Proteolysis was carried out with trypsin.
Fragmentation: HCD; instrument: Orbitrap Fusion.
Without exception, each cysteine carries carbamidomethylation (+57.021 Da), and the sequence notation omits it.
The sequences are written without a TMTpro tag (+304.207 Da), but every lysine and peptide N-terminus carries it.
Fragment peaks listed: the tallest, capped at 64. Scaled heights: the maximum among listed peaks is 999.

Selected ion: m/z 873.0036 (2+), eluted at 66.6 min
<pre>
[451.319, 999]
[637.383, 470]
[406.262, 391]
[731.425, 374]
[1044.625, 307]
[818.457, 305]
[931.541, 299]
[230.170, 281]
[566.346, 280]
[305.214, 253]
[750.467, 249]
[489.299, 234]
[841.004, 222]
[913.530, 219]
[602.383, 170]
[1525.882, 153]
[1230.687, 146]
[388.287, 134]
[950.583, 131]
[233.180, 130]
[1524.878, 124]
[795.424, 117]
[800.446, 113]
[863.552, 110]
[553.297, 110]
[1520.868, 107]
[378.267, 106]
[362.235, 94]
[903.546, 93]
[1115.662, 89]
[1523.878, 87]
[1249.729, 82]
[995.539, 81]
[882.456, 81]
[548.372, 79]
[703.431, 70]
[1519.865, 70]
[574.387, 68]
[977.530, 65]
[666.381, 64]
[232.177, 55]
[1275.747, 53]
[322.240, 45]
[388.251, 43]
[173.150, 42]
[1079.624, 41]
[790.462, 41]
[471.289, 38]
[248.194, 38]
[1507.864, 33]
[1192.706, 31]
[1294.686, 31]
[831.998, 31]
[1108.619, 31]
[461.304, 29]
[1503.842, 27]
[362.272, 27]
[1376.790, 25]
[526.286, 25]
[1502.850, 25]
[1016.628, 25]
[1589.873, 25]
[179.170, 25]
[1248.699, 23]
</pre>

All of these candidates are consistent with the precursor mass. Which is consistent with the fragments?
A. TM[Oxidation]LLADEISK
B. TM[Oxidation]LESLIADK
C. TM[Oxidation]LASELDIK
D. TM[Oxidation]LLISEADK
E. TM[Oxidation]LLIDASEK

The answer is B.

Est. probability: 0.99
Peaks accounted for:
451.319 y1
637.383 y3
406.262 b1
731.425 b4-CH4SO
1044.625 b7-CH4SO
818.457 b5-CH4SO
931.541 b6-CH4SO
566.346 y2
305.214 whole tag
750.467 y4
489.299 b2-CH4SO
841.004 p-CH4SO(2+)
602.383 b3-CH4SO
1230.687 b9-CH4SO
950.583 y6
795.424 b4
863.552 y5
553.297 b2
378.267 a1
1115.662 b8-CH4SO
995.539 b6
882.456 b5
977.530 b6-H2O
666.381 b3
1275.747 y9-CH4SO
1079.624 y7
1192.706 y8
1294.686 b9
1108.619 b7